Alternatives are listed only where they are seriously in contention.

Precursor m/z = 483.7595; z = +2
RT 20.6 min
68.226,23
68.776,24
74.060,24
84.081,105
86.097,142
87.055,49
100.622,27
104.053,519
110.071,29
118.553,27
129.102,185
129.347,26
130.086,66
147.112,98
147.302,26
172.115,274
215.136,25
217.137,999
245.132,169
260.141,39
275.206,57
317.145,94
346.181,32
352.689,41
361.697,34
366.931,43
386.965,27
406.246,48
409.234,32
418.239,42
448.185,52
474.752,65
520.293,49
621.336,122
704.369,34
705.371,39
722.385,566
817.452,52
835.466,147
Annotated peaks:
  217.137 a2
  722.385 y6
  104.053 imm. M
  129.102 y1-H2O
  245.132 b2
  835.466 y7
  86.097 imm. L/I
  621.336 y5
  84.081 imm. K-NH3
  147.112 y1
  317.145 int. TTN
  130.086 y1-NH3
  474.752 parent-H2O++
  275.206 y2
  448.185 int. TTNM
  817.452 y7-H2O
  520.293 y4
  87.055 imm. N
  406.246 y3
  418.239 y7++
  352.689 y6-H2O++
  260.141 int. MK
  704.369 y6-H2O
  361.697 y6++
  409.234 y7-H2O++
  346.181 b3
  215.136 int. LT
  74.060 imm. T
Assignment: MLTTNMKK (99%)
Mods: none | Explained intensity: 87% | Bond coverage: 7 of 7 | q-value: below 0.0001 | Taxon: Bacillus atrophaeus | Observed mass: 965.504 Da

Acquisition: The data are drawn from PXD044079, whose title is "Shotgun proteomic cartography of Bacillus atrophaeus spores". The sample was prepared from Bacillus atrophaeus ATCC 9372. Sample conditions: strain: ATCC 9372; material: spores; extract: SDS-PAGE single band, trypsin digest. Digestion of the proteins employed trypsin. Spectrometer: Q Exactive HF.